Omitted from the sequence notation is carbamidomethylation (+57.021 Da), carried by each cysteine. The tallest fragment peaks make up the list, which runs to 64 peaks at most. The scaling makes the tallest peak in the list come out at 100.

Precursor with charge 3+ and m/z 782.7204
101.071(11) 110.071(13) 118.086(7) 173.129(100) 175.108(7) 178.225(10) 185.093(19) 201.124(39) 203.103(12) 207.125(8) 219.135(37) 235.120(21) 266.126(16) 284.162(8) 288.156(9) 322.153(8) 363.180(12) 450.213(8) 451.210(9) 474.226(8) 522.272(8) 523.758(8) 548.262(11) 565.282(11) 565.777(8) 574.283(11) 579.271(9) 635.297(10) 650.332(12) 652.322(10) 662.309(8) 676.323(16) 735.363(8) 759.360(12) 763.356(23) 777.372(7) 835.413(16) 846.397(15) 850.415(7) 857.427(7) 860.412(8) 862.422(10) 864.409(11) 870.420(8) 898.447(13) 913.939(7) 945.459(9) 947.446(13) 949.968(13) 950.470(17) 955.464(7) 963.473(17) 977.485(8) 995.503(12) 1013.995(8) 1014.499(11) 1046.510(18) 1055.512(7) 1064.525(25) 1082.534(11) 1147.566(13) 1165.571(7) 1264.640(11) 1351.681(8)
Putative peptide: TVSPHQGQQTTVSPHQGQQTTV
Chance of being right: 0.99
Mods: none
Calculated mass: 2345.1360 Da
Error: +1.4 ppm
Matched intensity: 75%
Bonds covered: 16 of 21
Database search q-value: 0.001
Order taken from the database: T1-V2, P4-H5, G7-Q8, H15-Q16, G17-Q18
Peak labels: {"118.086": "y1", "219.135": "y2", "898.447": "y8", "995.503": "y9", "1082.534": "y10", "201.124": "b2", "288.156": "b3", "522.272": "b5", "650.332": "b6", "835.413": "b8", "963.473": "b9", "1064.525": "b10", "1165.571": "b11", "1264.640": "b12", "1351.681": "b13", "857.427": "b16++", "949.968": "b18++", "1013.995": "b19++", "977.485": "y9-H2O", "945.459": "b9-H2O", "1046.510": "b10-H2O", "523.758": "b10-H2O++", "1147.566": "b11-H2O", "574.283": "b11-H2O++", "1055.512": "b20-H2O++", "173.129": "a2", "175.108": "int. TT-CO", "185.093": "int. SP", "203.103": "int. TT", "207.125": "int. PH-CO", "235.120": "int. PH", "266.126": "int. HQ", "284.162": "int. VSP", "322.153": "int. SPH", "363.180": "int. PHQ", "450.213": "int. SPHQ", "451.210": "int. HQGQ", "548.262": "int. PHQGQ", "676.323": "int. PHQGQQ", "101.071": "immonium Q", "110.071": "immonium H", "950.470": "b18++ isotope", "1014.499": "b19++ isotope"}

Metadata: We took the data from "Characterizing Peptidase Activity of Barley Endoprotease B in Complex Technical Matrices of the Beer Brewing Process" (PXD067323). Species in the dataset: Hordeum vulgare subsp. vulgare and Komagataella phaffii. Barley, malt, wort and beer extracts buffer-exchanged (10 kDa), incubated with r-HvEPB or water (42 °C, 24 h), heat-inactivated; <10 kDa peptidome permeate collected, dried; LC-MS/MS on Orbitrap Fusion Lumos. The peptides were measured without protease digestion. Acquired on Orbitrap Fusion Lumos with HCD.